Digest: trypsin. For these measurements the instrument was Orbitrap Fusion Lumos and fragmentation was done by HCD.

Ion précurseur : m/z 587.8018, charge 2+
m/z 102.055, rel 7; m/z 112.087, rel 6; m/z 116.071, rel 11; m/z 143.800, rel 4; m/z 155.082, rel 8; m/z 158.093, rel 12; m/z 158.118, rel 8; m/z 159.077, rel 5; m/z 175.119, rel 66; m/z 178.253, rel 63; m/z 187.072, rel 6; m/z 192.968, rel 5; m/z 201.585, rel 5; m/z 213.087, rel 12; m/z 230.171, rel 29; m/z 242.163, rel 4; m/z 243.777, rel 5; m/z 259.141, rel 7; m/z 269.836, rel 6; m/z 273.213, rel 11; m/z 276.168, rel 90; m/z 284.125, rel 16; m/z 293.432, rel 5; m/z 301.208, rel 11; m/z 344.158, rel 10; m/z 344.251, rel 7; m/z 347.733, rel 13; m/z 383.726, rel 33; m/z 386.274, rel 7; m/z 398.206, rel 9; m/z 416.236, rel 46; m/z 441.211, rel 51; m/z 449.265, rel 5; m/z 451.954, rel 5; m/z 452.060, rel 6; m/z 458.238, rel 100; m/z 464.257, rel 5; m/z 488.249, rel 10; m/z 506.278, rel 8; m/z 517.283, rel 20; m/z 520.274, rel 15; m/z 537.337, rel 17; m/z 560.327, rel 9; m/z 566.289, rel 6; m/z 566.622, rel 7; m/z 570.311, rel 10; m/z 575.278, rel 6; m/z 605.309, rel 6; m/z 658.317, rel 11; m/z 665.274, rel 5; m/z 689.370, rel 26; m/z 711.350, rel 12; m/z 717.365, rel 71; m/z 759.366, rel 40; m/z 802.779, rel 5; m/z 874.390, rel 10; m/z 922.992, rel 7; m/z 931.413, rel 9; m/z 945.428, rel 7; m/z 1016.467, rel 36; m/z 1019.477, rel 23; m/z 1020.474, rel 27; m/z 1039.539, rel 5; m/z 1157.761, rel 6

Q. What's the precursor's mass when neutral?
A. Mass (neutral) 1173.589 Da, computed as (m/z − 1.00728) × 2.

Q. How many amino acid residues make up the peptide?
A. 9 residues long.

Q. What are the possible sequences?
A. (tmt)-ADTAEPGER, secure

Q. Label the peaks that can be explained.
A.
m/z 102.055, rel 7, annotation Imm-E; m/z 112.087, rel 6, annotation Imm-R-NH3; m/z 116.071, rel 11, annotation unassigned; m/z 143.800, rel 4, annotation unassigned; m/z 155.082, rel 8, annotation internal PG; m/z 158.093, rel 12, annotation y1-NH3; m/z 158.118, rel 8, annotation unassigned; m/z 159.077, rel 5, annotation internal GE-CO; m/z 175.119, rel 66, annotation y1; m/z 178.253, rel 63, annotation unassigned; m/z 187.072, rel 6, annotation internal GE; m/z 192.968, rel 5, annotation unassigned; m/z 201.585, rel 5, annotation unassigned; m/z 213.087, rel 12, annotation unassigned; m/z 230.171, rel 29, annotation tag ion; m/z 242.163, rel 4, annotation unassigned; m/z 243.777, rel 5, annotation unassigned; m/z 259.141, rel 7, annotation unassigned; m/z 269.836, rel 6, annotation unassigned; m/z 273.213, rel 11, annotation a1; m/z 276.168, rel 90, annotation unassigned; m/z 284.125, rel 16, annotation internal EPG; m/z 293.432, rel 5, annotation unassigned; m/z 301.208, rel 11, annotation b1; m/z 344.158, rel 10, annotation y3-NH3; m/z 344.251, rel 7, annotation unassigned; m/z 347.733, rel 13, annotation unassigned; m/z 383.726, rel 33, annotation unassigned; m/z 386.274, rel 7, annotation unassigned; m/z 398.206, rel 9, annotation unassigned; m/z 416.236, rel 46, annotation b2; m/z 441.211, rel 51, annotation y4-NH3; m/z 449.265, rel 5, annotation unassigned; m/z 451.954, rel 5, annotation unassigned; m/z 452.060, rel 6, annotation unassigned; m/z 458.238, rel 100, annotation y4; m/z 464.257, rel 5, annotation unassigned; m/z 488.249, rel 10, annotation unassigned; m/z 506.278, rel 8, annotation unassigned; m/z 517.283, rel 20, annotation b3; m/z 520.274, rel 15, annotation unassigned; m/z 537.337, rel 17, annotation unassigned; m/z 560.327, rel 9, annotation unassigned; m/z 566.289, rel 6, annotation unassigned; m/z 566.622, rel 7, annotation unassigned; m/z 570.311, rel 10, annotation b4-H2O; m/z 575.278, rel 6, annotation unassigned; m/z 605.309, rel 6, annotation unassigned; m/z 658.317, rel 11, annotation y6; m/z 665.274, rel 5, annotation unassigned; m/z 689.370, rel 26, annotation a5; m/z 711.350, rel 12, annotation unassigned; m/z 717.365, rel 71, annotation b5; m/z 759.366, rel 40, annotation y7; m/z 802.779, rel 5, annotation unassigned; m/z 874.390, rel 10, annotation y8; m/z 922.992, rel 7, annotation unassigned; m/z 931.413, rel 9, annotation unassigned; m/z 945.428, rel 7, annotation unassigned; m/z 1016.467, rel 36, annotation unassigned; m/z 1019.477, rel 23, annotation unassigned; m/z 1020.474, rel 27, annotation unassigned; m/z 1039.539, rel 5, annotation unassigned; m/z 1157.761, rel 6, annotation unassigned

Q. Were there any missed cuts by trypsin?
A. Count: 0.

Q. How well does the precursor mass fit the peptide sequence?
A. theoretical_mz=587.7987; error=+5.3 ppm.

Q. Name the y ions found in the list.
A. y1, y4, y6, y7 and y8.